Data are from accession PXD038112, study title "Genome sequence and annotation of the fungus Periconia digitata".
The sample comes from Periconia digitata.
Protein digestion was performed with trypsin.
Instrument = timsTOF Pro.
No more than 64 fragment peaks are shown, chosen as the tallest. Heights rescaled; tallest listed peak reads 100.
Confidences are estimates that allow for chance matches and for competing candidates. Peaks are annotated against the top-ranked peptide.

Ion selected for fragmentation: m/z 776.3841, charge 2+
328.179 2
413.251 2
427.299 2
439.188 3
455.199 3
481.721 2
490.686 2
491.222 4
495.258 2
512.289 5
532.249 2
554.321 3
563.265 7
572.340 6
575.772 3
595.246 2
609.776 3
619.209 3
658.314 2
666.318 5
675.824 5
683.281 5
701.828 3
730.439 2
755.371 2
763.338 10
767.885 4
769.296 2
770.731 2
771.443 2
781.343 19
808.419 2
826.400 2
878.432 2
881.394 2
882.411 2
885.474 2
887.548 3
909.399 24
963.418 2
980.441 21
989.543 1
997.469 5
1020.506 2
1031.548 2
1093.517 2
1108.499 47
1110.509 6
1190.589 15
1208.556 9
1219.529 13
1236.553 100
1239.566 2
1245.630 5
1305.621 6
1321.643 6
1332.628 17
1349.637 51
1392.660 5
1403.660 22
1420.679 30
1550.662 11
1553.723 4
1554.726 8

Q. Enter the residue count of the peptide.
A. 14 residues in total.

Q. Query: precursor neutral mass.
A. Result 1550.754 Da; calc: (m/z − 1.00728) × 2.

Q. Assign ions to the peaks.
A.
y5 572.340
y7 771.443
b5 595.246
b7 781.343
b8 909.399
b8^2 455.199
b9 980.441
b10 1108.499
b11 1236.553
b12 1349.637
b13 1420.679
b7-H2O 763.338
b9-NH3 963.418
b9-H2O^2 481.721
b11-NH3 1219.529
b11-H2O^2 609.776
b12-NH3 1332.628
b12-H2O^2 666.318
b13-NH3 1403.660
b13-H2O^2 701.828
a11 1208.556
a12 1321.643
prec-NH3^2 767.885

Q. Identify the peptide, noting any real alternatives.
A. DDVHQSVQAQQLAL (near certain, 99%)

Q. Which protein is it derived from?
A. 5-methyltetrahydropteroyltriglutamate--homocysteine S-methyltransferase (PDIGIT_LOCUS11456, A0A9W4XNT2), residues 575 to 588.

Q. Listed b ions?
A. b5, b7, b8, b9, b10, b11, b12 and b13.

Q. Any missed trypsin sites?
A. There are none.

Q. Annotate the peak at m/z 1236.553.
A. Peak m/z 1236.553 -> b11: the first 11 residues (DDVHQSVQAQQ), charge 1+.